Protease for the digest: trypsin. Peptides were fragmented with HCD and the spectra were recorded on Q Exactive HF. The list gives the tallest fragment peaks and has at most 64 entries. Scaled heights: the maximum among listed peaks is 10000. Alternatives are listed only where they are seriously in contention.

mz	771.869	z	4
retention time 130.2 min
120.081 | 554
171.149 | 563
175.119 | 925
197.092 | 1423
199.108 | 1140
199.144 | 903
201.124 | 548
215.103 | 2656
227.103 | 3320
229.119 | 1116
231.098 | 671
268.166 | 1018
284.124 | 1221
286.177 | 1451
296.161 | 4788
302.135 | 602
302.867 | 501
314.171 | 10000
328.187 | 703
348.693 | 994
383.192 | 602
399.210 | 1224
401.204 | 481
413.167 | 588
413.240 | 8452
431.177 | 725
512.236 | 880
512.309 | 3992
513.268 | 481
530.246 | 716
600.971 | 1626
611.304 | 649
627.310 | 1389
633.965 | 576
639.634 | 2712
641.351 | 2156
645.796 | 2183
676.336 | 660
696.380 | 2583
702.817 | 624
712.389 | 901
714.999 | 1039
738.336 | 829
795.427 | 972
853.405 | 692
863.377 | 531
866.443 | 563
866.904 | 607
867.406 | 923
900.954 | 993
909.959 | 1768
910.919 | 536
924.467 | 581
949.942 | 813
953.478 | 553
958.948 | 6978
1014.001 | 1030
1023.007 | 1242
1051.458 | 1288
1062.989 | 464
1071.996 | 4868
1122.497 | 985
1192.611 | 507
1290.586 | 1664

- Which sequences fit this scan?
  #1 (+42.01)-ATVVVEATEPEPSGSIANPAASTS(+79.97)PSLSHR 95%

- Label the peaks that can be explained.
  171.15 (internal VV-CO), 175.12 (y1), 197.09 (b2-H2O), 199.11 (internal EP-CO), 199.14 (internal VV), 201.12 (internal TV), 215.10 (b2), 227.10 (internal EP), 229.12 (internal VE), 231.10 (internal TE), 284.12 (internal EAT-H2O), 286.18 (a3), 296.16 (b3-H2O), 302.14 (internal EAT), 314.17 (b3), 328.19 (internal VVE), 348.69 (y6++), 399.21 (y3), 401.20 (internal VEAT), 413.24 (b4), 431.18 (internal EATE), 512.31 (b5), 513.27 (internal PSGSIA), 639.63 (y19+++), 641.35 (b6), 645.80 (y12++), 696.38 (y6), 702.82 (y13++), 712.39 (b7), 715.00 (y21+++), 738.34 (y14++), 795.43 (b8-H2O), 863.38 (y7), 866.44 (y8-H3PO4), 866.90 (y17++), 867.41 (y17++ iso1), 909.96 (y19-H3PO4++), 924.47 (b9-H2O), 949.94 (y19-H2O++), 953.48 (y9-H3PO4), 958.95 (y19++), 1023.01 (y21-H3PO4++), 1051.46 (y9), 1062.99 (y21-H2O++), 1072.00 (y21++), 1122.50 (y10), 1192.61 (y12-H3PO4), 1290.59 (y12)